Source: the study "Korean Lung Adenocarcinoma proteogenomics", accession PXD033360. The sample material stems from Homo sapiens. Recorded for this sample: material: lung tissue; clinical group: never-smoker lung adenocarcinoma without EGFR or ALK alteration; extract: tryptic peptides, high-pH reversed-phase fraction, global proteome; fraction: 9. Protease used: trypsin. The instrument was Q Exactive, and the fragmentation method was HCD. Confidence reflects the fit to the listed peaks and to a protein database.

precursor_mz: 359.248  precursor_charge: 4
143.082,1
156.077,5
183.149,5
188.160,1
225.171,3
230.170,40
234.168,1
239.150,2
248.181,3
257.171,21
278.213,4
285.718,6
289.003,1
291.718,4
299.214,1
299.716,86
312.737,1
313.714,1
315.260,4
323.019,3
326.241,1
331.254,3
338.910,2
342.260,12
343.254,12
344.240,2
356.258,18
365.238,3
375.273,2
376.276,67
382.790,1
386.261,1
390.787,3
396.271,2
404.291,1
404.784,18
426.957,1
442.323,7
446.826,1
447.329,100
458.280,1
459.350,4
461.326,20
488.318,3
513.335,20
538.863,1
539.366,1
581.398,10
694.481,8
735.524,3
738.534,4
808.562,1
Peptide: (tmt)-LVRIPLHK(tmt), 0.99
Formula: C62[13C]8H122N16[15N]2O13 | Monoisotopic mass: 1432.9648 Da | Explained intensity: 64% | Bonds covered: 7 of 7 | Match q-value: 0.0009 | Protein's organism: Homo sapiens | Stretches of unproven order: none
Ions assigned:
m/z 376.276: y1
m/z 513.335: y2
m/z 257.171: y2^2
m/z 313.714: y3^2
m/z 343.254: b1
m/z 442.323: b2
m/z 299.716: b3^2
m/z 356.258: b4^2
m/z 808.562: b5
m/z 404.784: b5^2
m/z 461.326: b6^2
m/z 488.318: y6-17^2
m/z 581.398: b3-17
m/z 694.481: b4-17
m/z 396.271: b5-17^2
m/z 315.260: a1
m/z 230.170: cleaved tag